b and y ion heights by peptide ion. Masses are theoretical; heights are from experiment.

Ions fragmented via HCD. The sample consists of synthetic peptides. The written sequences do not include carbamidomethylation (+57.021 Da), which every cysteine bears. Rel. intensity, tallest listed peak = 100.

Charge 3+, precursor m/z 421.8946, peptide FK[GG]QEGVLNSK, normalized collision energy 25
147.113 -> 6 (y1)
231.140 -> 11 (y4++)
234.145 -> 17 (y2)
259.640 -> 2 (b3++)
280.674 -> 5 (y5++)
324.161 -> 4 (b4++)
348.188 -> 34 (y3)
352.672 -> 7 (b5++)
390.214 -> 12 (b2)
461.272 -> 100 (y4)
518.272 -> 17 (b3)
558.804 -> 3 (y9++)
560.340 -> 22 (y5)
617.362 -> 38 (y6)
647.315 -> 6 (b4)
704.336 -> 26 (b5)
746.404 -> 9 (y7)
803.405 -> 8 (b6)
874.463 -> 3 (y8)

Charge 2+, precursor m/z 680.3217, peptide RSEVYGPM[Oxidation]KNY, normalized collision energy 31
182.081 -> 37 (y1)
244.140 -> 3 (b2)
296.124 -> 28 (y2)
318.161 -> 1 (b5++)
346.672 -> 9 (b6++)
373.183 -> 38 (b3)
395.198 -> 9 (b7++)
424.219 -> 32 (y3)
468.716 -> 5 (b8++)
472.251 -> 45 (b4)
532.763 -> 20 (b9++)
571.254 -> 1 (y4)
589.785 -> 89 (b10++)
635.315 -> 82 (b5)
668.307 -> 8 (y5)
692.336 -> 100 (b6)
725.329 -> 12 (y6)
789.389 -> 8 (b7)
888.392 -> 8 (y7)
936.424 -> 66 (b8)
1064.519 -> 33 (b9)

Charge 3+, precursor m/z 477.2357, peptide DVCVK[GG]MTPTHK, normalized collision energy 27
147.113 -> 7 (y1)
215.103 -> 23 (b2)
241.640 -> 5 (y4++)
284.172 -> 9 (y2)
292.164 -> 2 (y5++)
357.684 -> 1 (y6++)
358.673 -> 3 (b5++)
375.133 -> 15 (b3)
385.219 -> 5 (y3)
474.202 -> 6 (b4)
474.717 -> 1 (b7++)
478.753 -> 22 (y7++)
482.272 -> 55 (y4)
528.287 -> 21 (y8++)
583.320 -> 22 (y5)
608.302 -> 100 (y9++)
657.836 -> 6 (y10++)
714.360 -> 27 (y6)
716.340 -> 6 (b5)
847.380 -> 1 (b6)
956.498 -> 14 (y7)

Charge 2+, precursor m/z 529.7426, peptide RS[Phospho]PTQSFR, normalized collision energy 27
175.119 -> 21 (y1)
322.187 -> 4 (y2)
324.107 -> 83 (b2)
409.219 -> 9 (y3)
537.278 -> 5 (y4)
650.266 -> 3 (b5)
735.378 -> 100 (y6)
737.298 -> 2 (b6)
884.366 -> 8 (b7)
902.377 -> 3 (y7)

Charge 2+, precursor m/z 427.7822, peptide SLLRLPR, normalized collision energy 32
175.119 -> 100 (y1)
201.123 -> 72 (b2)
272.172 -> 50 (y2)
314.207 -> 11 (b3)
327.724 -> 17 (y5++)
384.266 -> 17 (y6++)
385.256 -> 50 (y3)
470.309 -> 44 (b4)
583.393 -> 28 (b5)
654.441 -> 6 (y5)
680.445 -> 17 (b6)

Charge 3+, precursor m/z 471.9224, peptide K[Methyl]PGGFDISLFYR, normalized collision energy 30
175.119 -> 15 (y1)
308.658 -> 4 (b6++)
338.182 -> 21 (y2)
485.251 -> 87 (y3)
501.282 -> 10 (b5)
598.335 -> 47 (y4)
616.309 -> 100 (b6)
685.367 -> 67 (y5)
729.393 -> 25 (b7)
816.425 -> 16 (b8)

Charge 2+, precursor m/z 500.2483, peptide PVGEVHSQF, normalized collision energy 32
166.086 -> 32 (y1)
197.128 -> 51 (b2)
254.150 -> 10 (b3)
294.145 -> 5 (y2)
310.164 -> 18 (b6++)
353.680 -> 12 (b7++)
381.177 -> 9 (y3)
383.193 -> 19 (b4)
417.709 -> 16 (b8++)
482.261 -> 18 (b5)
518.236 -> 53 (y4)
617.304 -> 18 (y5)
619.320 -> 13 (b6)
706.352 -> 7 (b7)
803.368 -> 100 (y7)
902.437 -> 55 (y8)

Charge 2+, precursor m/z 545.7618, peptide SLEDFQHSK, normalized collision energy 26
147.113 -> 4 (y1)
201.123 -> 55 (b2)
234.145 -> 12 (y2)
323.669 -> 1 (y5++)
330.166 -> 8 (b3)
371.204 -> 14 (y3)
381.182 -> 2 (y6++)
445.193 -> 7 (b4)
445.704 -> 32 (y7++)
499.262 -> 7 (y4)
502.246 -> 20 (y8++)
592.261 -> 2 (b5)
646.331 -> 20 (y5)
720.320 -> 2 (b6)
761.358 -> 43 (y6)
857.379 -> 4 (b7)
890.400 -> 100 (y7)
944.411 -> 2 (b8)

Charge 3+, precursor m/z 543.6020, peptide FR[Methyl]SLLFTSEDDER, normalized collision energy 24
175.119 -> 4 (y1)
304.162 -> 30 (y2)
375.649 -> 16 (y6++)
389.734 -> 3 (b6++)
419.188 -> 10 (y3)
426.173 -> 30 (y7++)
440.258 -> 19 (b7++)
483.774 -> 2 (b8++)
499.707 -> 4 (y8++)
518.309 -> 18 (b4)
534.215 -> 44 (y4)
631.393 -> 66 (b5)
663.258 -> 52 (y5)
750.290 -> 100 (y6)
778.461 -> 67 (b6)
851.338 -> 55 (y7)
879.509 -> 21 (b7)
966.541 -> 3 (b8)
998.406 -> 9 (y8)

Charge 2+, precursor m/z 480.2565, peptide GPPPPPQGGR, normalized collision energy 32
155.081 -> 42 (b2)
252.134 -> 10 (b3)
257.640 -> 2 (y5++)
306.167 -> 7 (y6++)
349.187 -> 3 (b4)
354.693 -> 12 (y7++)
403.219 -> 17 (y8++)
451.746 -> 2 (y9++)
514.273 -> 6 (y5)
611.326 -> 21 (y6)
708.379 -> 64 (y7)
805.432 -> 100 (y8)

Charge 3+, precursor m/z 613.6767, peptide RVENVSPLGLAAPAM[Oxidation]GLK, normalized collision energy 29
147.113 -> 12 (y1)
260.197 -> 6 (y2)
316.675 -> 24 (y6++)
317.218 -> 3 (y3)
343.185 -> 10 (b6++)
352.194 -> 7 (y7++)
385.219 -> 3 (b3)
387.713 -> 1 (y8++)
391.711 -> 11 (b7++)
448.253 -> 10 (b8++)
464.254 -> 4 (y4)
476.764 -> 43 (b9++)
499.262 -> 7 (b4)
533.306 -> 25 (b10++)
535.291 -> 4 (y5)
568.825 -> 17 (b11++)
577.834 -> 9 (y12++)
598.331 -> 29 (b5)
604.343 -> 7 (b12++)
621.350 -> 2 (y13++)
632.344 -> 85 (y6)
670.884 -> 2 (y14++)
685.363 -> 65 (b6)
703.381 -> 55 (y7)
774.418 -> 50 (y8)
782.416 -> 1 (b7)
790.417 -> 5 (b16++)
792.427 -> 4 (y16++)
887.502 -> 10 (y9)
895.500 -> 17 (b8)
944.523 -> 22 (y10)
952.521 -> 100 (b9)
1057.607 -> 3 (y11)
1065.605 -> 18 (b10)
1136.642 -> 6 (b11)
1154.660 -> 4 (y12)
1207.679 -> 3 (b12)

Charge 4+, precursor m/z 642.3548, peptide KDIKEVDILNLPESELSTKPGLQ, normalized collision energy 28
147.076 -> 100 (y1)
244.129 -> 2 (b2)
260.160 -> 25 (y2)
357.213 -> 3 (b3)
365.708 -> 2 (y7++)
414.235 -> 29 (y4)
414.727 -> 2 (b7++)
422.250 -> 4 (y8++)
460.270 -> 2 (b12+++)
471.269 -> 5 (b8++)
503.284 -> 2 (b13+++)
527.811 -> 3 (b9++)
532.294 -> 2 (b14+++)
542.330 -> 8 (y5)
584.832 -> 25 (b10++)
641.374 -> 29 (b11++)
642.014 -> 10 (b17+++)
643.377 -> 19 (y6)
689.901 -> 4 (b12++)
718.395 -> 2 (b19+++)
730.409 -> 52 (y7)
754.422 -> 17 (b13++)
797.938 -> 8 (b14++)
807.448 -> 2 (b22+++)
828.446 -> 3 (b7)
843.493 -> 19 (y8)
862.459 -> 23 (b15++)
919.001 -> 2 (b16++)
941.530 -> 5 (b8)
972.536 -> 3 (y9)
1054.614 -> 3 (b9)
1059.568 -> 3 (y10)
1168.657 -> 4 (b10)
1281.741 -> 7 (b11)

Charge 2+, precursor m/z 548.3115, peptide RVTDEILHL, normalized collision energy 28
269.161 -> 43 (y2)
382.245 -> 7 (y3)
472.251 -> 10 (b4)
482.764 -> 52 (b8++)
495.329 -> 1 (y4)
601.294 -> 10 (b5)
624.372 -> 4 (y5)
714.378 -> 22 (b6)
827.462 -> 100 (b7)

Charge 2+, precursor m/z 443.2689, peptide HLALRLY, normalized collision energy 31
182.081 -> 3 (y1)
251.150 -> 37 (b2)
295.165 -> 2 (y2)
296.190 -> 5 (b5++)
322.187 -> 3 (b3)
352.732 -> 2 (b6++)
435.271 -> 2 (b4)
451.266 -> 3 (y3)
564.350 -> 9 (y4)
635.388 -> 100 (y5)
748.472 -> 80 (y6)